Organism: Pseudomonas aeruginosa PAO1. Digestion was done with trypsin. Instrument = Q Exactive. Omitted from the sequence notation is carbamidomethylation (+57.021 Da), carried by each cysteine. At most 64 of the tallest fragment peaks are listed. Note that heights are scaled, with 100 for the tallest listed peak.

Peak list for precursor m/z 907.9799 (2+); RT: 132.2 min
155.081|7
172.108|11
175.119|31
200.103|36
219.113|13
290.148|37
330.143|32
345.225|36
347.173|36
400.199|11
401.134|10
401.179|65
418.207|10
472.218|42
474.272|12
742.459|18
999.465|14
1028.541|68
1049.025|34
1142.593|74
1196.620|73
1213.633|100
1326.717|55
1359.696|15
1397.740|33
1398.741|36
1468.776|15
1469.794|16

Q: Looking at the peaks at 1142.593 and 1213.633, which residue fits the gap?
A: Delta = 71.040; match: alanine (A) (residue mass 71.037).

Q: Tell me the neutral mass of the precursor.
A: 1813.945 Da; that is (m/z − 1.00728) times 2.

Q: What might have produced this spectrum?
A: QAFAALANGNDNLAVAVR [high, 99%]

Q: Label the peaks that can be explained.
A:
172.108,a2
175.119,y1
200.103,b2
219.113,int. AF
290.148,int. AFA
330.143,b3-NH3
345.225,y3
347.173,b3
400.199,b4-H2O
401.179,b4-NH3
418.207,b4
472.218,b5-NH3
742.459,y7
1028.541,y10
1142.593,y11
1196.620,y12-NH3
1213.633,y12
1326.717,y13
1397.740,y14
1398.741,y14 iso1
1468.776,y15

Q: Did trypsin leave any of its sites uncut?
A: No missed cleavages.